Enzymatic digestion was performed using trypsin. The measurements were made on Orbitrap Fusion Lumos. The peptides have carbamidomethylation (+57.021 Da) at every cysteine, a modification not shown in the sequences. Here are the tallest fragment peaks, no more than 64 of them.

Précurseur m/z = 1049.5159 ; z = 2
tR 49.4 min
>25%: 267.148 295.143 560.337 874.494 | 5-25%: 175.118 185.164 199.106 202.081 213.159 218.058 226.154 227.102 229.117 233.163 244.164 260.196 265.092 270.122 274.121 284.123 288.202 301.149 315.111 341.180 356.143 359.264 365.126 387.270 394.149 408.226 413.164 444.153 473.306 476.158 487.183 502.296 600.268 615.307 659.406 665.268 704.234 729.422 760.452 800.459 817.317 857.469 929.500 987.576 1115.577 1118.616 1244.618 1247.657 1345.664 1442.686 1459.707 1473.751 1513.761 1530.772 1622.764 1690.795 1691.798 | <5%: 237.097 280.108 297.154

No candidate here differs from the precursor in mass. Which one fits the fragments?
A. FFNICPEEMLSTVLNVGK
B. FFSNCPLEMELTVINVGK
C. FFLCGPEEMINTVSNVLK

Option C, FFLCGPEEMINTVSNVLK. The number of matched b and y ions is 1 for A, 1 for B and 15 for C.

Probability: 99%
Labelled peaks:
| m/z | ion |
|---|---|
| 260.196 | y2 |
| 359.264 | y3 |
| 473.306 | y4 |
| 560.337 | y5 |
| 659.406 | y6 |
| 760.452 | y7 |
| 874.494 | y8 |
| 987.576 | y9 |
| 1118.616 | y10 |
| 1247.657 | y11 |
| 1473.751 | y13 |
| 1530.772 | y14 |
| 1690.795 | y15 |
| 295.143 | b2 |
| 408.226 | b3 |
| 857.469 | y8-NH3 |
| 1513.761 | y14-NH3 |
| 267.148 | a2 |
| 185.164 | int(VL-CO) |
| 199.106 | int(PE-CO) |
| 202.081 | int(SN) |
| 213.159 | int(VL) |
| 218.058 | int(CG) |
| 227.102 | int(PE) |
| 274.121 | int(LC) |
| 284.123 | int(GPE) |
| 301.149 | int(VSN) |
| 315.111 | int(CGP) |
| 356.143 | int(PEE) |
| 413.164 | int(GPEE) |
| 444.153 | int(CGPE) |
| 487.183 | int(PEEM) |
| 600.268 | int(PEEMI) |
| 1691.798 | y15 M+1 |